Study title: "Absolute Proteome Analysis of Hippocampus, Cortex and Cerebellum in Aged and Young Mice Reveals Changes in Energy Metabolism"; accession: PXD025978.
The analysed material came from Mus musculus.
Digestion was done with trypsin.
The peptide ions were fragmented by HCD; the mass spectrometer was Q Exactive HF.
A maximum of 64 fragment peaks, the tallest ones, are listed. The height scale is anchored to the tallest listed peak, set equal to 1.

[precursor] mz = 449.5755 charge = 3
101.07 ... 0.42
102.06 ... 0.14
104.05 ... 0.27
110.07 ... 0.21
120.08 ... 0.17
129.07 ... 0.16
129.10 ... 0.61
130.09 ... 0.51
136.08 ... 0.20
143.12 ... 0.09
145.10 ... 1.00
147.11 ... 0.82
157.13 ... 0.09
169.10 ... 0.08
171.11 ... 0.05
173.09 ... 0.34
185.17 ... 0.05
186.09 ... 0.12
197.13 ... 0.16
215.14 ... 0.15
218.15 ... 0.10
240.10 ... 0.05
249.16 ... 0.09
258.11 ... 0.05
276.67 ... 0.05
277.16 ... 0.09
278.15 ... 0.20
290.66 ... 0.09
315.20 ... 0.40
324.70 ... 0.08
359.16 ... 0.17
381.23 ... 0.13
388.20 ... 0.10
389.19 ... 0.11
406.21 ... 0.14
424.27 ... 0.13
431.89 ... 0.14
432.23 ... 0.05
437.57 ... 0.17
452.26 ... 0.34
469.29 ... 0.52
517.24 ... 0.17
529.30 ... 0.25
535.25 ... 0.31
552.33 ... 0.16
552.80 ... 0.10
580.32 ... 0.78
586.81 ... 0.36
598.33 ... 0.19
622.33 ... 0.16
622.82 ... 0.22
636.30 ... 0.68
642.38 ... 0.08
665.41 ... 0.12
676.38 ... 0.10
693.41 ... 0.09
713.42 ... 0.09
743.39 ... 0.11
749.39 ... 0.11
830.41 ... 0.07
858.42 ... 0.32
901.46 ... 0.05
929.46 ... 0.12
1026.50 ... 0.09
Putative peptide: EIRAQLTEQMK
Conf.: high
Alternatives: none
Elemental formula: C56H99N17O19S
Precursor error: +1.7 ppm
Intensity explained: 53%
Protein match: SLIT-ROBO Rho GTPase-activating protein 2 (Srgap2, Q91Z67)
Organism: Mus musculus
Measured neutral mass: 1345.705 Da
Order not fixed by the main ion series: E1-I2, R3-Q5
Explained peaks: 101.07 (imm(Q)); 102.06 (a1); 104.05 (imm(M)); 129.10 (y1-18); 130.09 (y1-17); 147.11 (y1); 215.14 (a2); 278.15 (y2); 290.66 (b5-18^2+); 359.16 (int. TEQ); 381.23 (b3-18); 388.20 (y3-18); 389.19 (y3-17); 406.21 (y3); 452.26 (b4-18); 469.29 (int. IRAQ); 517.24 (y4-18); 535.25 (y4); 552.80 (y9^2+); 580.32 (b5-18); 598.33 (b5); 636.30 (y5); 693.41 (b6-18); 749.39 (y6)